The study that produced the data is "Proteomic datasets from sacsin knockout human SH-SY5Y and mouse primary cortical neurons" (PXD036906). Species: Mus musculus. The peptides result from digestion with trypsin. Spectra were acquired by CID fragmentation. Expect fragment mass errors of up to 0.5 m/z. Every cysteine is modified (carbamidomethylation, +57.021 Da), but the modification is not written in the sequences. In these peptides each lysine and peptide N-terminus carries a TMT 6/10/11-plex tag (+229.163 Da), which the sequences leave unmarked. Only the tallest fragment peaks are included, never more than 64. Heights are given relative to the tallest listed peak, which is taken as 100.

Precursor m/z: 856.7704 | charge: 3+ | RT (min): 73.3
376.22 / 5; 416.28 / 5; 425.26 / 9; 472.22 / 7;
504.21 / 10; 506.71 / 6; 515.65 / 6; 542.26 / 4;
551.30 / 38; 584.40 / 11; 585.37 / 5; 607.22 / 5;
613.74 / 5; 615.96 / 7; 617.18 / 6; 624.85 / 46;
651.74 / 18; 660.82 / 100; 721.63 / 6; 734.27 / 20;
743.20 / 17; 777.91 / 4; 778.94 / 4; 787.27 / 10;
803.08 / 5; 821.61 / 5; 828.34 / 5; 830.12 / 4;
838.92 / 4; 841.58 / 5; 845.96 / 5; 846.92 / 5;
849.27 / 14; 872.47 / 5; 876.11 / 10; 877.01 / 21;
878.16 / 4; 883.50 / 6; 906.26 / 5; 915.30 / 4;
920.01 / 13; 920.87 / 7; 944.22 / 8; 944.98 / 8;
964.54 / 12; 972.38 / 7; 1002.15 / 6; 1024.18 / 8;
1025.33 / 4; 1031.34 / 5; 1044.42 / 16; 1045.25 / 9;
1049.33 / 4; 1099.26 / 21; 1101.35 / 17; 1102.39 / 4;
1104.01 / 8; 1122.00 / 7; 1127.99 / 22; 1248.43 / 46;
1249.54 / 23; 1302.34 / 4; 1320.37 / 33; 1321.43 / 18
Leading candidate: SNSVGIQDAFPDGSDPTFQK (99%)
Calculated mass: 2567.2909 Da
Error: -0.6 ppm
Intensity explained: 55%
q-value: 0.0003
Organism: Mus musculus
Measured neutral mass: 2567.289 Da
Stretches of unproven order: S1-I6, D8-A9, P11-S14, P16-F18
Identified fragments:
376.22 / 5 = y1; 416.28 / 5 = ?; 425.26 / 9 = y5²⁺; 472.22 / 7 = ?;
504.21 / 10 = y2; 506.71 / 6 = ?; 515.65 / 6 = ?; 542.26 / 4 = ?;
551.30 / 38 = b9²⁺; 584.40 / 11 = ?; 585.37 / 5 = ?; 607.22 / 5 = ?;
613.74 / 5 = ?; 615.96 / 7 = ?; 617.18 / 6 = ?; 624.85 / 46 = b10²⁺;
651.74 / 18 = y10-H2O²⁺; 660.82 / 100 = y10²⁺; 721.63 / 6 = ?; 734.27 / 20 = y11²⁺ or y4-H2O;
743.20 / 17 = ?; 777.91 / 4 = ?; 778.94 / 4 = ?; 787.27 / 10 = b6;
803.08 / 5 = ?; 821.61 / 5 = ?; 828.34 / 5 = ?; 830.12 / 4 = ?;
838.92 / 4 = ?; 841.58 / 5 = ?; 845.96 / 5 = ?; 846.92 / 5 = ?;
849.27 / 14 = y5; 872.47 / 5 = ?; 876.11 / 10 = ?; 877.01 / 21 = ?;
878.16 / 4 = ?; 883.50 / 6 = ?; 906.26 / 5 = ?; 915.30 / 4 = b7;
920.01 / 13 = ?; 920.87 / 7 = ?; 944.22 / 8 = ?; 944.98 / 8 = ?;
964.54 / 12 = y6; 972.38 / 7 = ?; 1002.15 / 6 = ?; 1024.18 / 8 = ?;
1025.33 / 4 = ?; 1031.34 / 5 = ?; 1044.42 / 16 = ?; 1045.25 / 9 = ?;
1049.33 / 4 = ?; 1099.26 / 21 = ?; 1101.35 / 17 = b9; 1102.39 / 4 = b9 13C;
1104.01 / 8 = ?; 1122.00 / 7 = ?; 1127.99 / 22 = ?; 1248.43 / 46 = b10;
1249.54 / 23 = b10 13C; 1302.34 / 4 = ?; 1320.37 / 33 = y10; 1321.43 / 18 = y10 13C